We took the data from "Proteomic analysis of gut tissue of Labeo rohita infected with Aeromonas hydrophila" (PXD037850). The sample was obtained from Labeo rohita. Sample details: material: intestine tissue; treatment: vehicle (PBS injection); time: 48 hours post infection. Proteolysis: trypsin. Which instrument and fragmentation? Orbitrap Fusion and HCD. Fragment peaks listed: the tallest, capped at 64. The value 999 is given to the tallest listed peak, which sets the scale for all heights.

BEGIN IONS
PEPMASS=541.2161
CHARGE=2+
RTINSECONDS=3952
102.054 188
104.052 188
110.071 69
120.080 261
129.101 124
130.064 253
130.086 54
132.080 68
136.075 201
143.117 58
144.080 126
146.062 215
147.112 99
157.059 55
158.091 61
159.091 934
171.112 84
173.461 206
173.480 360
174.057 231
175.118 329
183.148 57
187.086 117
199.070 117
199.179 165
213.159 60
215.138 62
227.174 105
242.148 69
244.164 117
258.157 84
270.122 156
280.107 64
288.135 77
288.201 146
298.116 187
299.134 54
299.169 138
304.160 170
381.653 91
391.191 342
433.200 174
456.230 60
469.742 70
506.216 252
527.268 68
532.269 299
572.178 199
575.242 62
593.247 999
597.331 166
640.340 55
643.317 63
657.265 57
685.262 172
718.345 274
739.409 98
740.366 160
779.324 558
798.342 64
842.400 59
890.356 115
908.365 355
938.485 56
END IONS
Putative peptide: [+42.0106]-MEWSDSER
Reliability: 0.99
Bonds covered: 7 of 7
Protein: GATOR complex protein NPRL3 (ROHU_017592, A0A498NFT9)
Taxon: Labeo rohita
Order taken from the database: none
Peak assignments:
102.054 → E immonium
104.052 → M immonium
146.062 → a1
158.091 → y1-17
159.091 → W immonium
174.057 → b1
175.118 → y1
304.160 → y2
381.653 → y6-17^2+
391.191 → y3
506.216 → y4
575.242 → y5-18
593.247 → y5
779.324 → y6
890.356 → y7-18
908.365 → y7